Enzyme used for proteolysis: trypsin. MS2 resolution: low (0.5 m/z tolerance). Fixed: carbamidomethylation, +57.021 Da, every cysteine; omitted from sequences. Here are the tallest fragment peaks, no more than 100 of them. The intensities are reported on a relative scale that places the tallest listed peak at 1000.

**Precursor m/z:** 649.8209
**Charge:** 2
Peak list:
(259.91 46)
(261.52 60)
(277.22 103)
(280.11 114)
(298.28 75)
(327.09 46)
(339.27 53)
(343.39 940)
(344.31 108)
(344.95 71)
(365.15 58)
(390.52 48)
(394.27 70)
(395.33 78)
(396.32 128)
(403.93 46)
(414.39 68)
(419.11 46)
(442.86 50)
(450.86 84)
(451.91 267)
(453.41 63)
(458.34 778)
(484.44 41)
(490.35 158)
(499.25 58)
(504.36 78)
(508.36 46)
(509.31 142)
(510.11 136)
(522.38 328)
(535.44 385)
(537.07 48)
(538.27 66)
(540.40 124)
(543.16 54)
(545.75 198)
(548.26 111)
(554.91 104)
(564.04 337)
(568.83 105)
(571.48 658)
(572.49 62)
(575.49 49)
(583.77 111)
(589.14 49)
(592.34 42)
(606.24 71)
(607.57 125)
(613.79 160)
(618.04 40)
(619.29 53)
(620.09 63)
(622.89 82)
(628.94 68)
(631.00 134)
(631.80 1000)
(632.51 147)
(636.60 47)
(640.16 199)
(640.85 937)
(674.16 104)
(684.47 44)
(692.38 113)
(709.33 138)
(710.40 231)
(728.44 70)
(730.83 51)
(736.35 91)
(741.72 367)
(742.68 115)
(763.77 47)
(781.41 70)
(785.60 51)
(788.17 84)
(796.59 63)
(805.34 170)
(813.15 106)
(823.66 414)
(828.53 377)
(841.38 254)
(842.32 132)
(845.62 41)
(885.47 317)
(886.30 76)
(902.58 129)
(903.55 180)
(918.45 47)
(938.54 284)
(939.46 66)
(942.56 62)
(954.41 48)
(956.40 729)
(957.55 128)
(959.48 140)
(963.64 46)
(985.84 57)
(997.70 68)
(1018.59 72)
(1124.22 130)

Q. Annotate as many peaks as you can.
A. 343.39 [y3]; 640.85 [precursor-H2O²⁺]; 458.34 [y4]; 956.40 [b11]; 571.48 [y5]; 535.44 [y11²⁺]; 828.53 [y8]; 741.72 [y7]; 564.04 [y12²⁺]; 885.47 [y9]; 938.54 [b11-H2O]; 841.38 [b10]; 710.40 [b9-H2O]; 842.32 [b10 isotope]; 957.55 [b11 isotope]; 396.32 [b5-H2O]; 540.40 [b7-H2O]; 742.68 [y7 isotope]; 886.30 [y9 isotope]; 728.44 [b9]; 414.39 [b5]; 939.46 [b11-H2O isotope]; 572.49 [y5 isotope]; 327.09 [b4]; 684.47 [y6]

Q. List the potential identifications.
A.
#1 DGGPSGSGILDPAR - confident

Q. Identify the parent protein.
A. Heparinase II/III-like C-terminal domain-containing protein (M408DRAFT_325905, A0A0C2X923), residues 208 to 221 (not unique: other genes encoding it, 1).

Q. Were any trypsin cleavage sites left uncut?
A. Missed cleavages: none.